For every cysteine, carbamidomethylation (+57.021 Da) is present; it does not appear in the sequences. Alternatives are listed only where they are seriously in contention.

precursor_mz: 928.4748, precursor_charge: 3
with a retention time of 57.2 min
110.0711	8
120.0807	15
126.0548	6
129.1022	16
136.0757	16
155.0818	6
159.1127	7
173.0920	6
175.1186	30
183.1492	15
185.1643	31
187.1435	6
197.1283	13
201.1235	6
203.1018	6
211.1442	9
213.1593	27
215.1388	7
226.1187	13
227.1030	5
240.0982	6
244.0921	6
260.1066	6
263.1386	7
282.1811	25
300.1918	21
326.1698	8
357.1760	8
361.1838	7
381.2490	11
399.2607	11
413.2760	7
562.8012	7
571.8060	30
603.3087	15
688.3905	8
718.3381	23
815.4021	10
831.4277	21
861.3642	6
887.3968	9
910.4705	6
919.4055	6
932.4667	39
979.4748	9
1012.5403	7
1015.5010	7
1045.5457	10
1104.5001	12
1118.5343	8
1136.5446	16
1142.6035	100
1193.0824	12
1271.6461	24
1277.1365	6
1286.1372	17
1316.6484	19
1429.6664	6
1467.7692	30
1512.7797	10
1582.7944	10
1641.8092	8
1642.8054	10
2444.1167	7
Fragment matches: 175.12 is y1 +R, 361.18 is y3 +AD, 603.31 is y5 +EI, 718.34 is y6 +D, 831.43 is y7 +L, 932.47 is y8 +T, 1045.55 is y9 +L, 1142.60 is y10 +P, 571.81 is y10 2+, 1271.65 is y11 +E, 1467.77 is y13 +PV, 1582.79 is y14 +D, 979.47 is y17 2+ +SCK, 1136.54 is y20 2+ +NEA, 1193.08 is y21 2+ +L, 1286.14 is y23 2+ +SV, 213.16 is b2 +VL, 300.19 is b3 +S, 399.26 is b4 +V, 1316.65 is b12, 1512.78 is b14 +PV, 1641.81 is b15 +E, 562.80 is y10-H2O 2+, 1277.14 is y23-H2O 2+, 282.18 is b3-H2O, 381.25 is b4-H2O, 185.16 is a2, 183.15 is int. PL-CO, 187.14 is int. LT-CO, 197.13 is int. PV, 201.12 is int. LS, 211.14 is int. PL, 215.14 is int. LT, 227.10 is int. EP, 244.09 is int. NE, 326.17 is int. PVE, 357.18 is int. LNE, 413.28 is int. LSVL, 1642.81 is b15 13C
Peptide call: VLSVLNEASCKDPVEPLTLDEIADR [99%]
PTMs: only the fixed ones; Monoisotopic mass: 2782.4059 Da; Intensity explained: 76%; Cleavages seen: 16 of 24; Order not shown by the fragments: V1-L2, N6-A8, S9-K11, P13-V14, E21-I22, A23-D24

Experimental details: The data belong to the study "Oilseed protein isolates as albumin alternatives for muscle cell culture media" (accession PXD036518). The sample: organism: Brassica napus; material: rapeseed protein isolate; extract: alkaline extraction, acid precipitation, soluble at pH 7.2, ultrafiltration 3 kDa. Cleaved with trypsin. Instrument = Orbitrap Exploris 480; fragmentation = HCD.